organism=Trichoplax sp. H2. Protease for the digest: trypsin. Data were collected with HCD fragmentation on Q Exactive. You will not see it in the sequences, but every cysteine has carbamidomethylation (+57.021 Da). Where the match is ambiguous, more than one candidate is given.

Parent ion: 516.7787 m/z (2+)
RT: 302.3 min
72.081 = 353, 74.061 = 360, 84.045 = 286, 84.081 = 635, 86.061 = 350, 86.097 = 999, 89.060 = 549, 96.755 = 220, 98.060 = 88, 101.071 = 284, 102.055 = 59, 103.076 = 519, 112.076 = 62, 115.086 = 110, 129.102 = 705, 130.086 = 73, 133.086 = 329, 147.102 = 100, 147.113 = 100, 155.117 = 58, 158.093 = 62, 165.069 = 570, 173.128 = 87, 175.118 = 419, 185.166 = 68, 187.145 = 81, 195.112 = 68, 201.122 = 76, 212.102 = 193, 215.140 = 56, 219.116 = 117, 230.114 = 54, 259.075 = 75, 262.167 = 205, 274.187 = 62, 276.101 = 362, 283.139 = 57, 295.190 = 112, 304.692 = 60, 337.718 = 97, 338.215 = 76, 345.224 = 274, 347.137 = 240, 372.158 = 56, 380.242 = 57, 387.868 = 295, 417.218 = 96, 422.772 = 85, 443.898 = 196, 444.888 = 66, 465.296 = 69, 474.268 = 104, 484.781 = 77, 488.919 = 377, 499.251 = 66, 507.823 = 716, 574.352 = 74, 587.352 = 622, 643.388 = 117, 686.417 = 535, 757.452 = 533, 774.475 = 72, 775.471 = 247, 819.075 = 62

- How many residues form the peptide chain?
  A total of 9 residues.

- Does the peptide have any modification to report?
  Yes (oxidation on M1).

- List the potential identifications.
  M(ox)QAVIELGR (99%)

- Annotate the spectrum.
  imm(V) = 72.081 | imm(E-H2O) = 84.045 | imm(L/I) = 86.097 | imm(Q) = 101.071 | imm(E) = 102.055 | y1-NH3 = 158.093 | y1 = 175.118 | b2-CH4SO = 212.102 | b2-NH3 = 259.075 | b2 = 276.101 | b3-CH4SO = 283.139 | y3 = 345.224 | b3 = 347.137 | y4 = 474.268 | precursor-CH4SO++ = 484.781 | y5 = 587.352 | y6 = 686.417 | y7 = 757.452

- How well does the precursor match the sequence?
  From the calculated m/z, 516.7790, an error of -0.5 ppm follows.

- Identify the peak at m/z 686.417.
  The m/z 686.417 peak is y6, meaning the last 6 residues (VIELGR), charge 1+.

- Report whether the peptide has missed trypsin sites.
  Missed sites: 0.

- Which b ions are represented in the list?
  b2 and b3.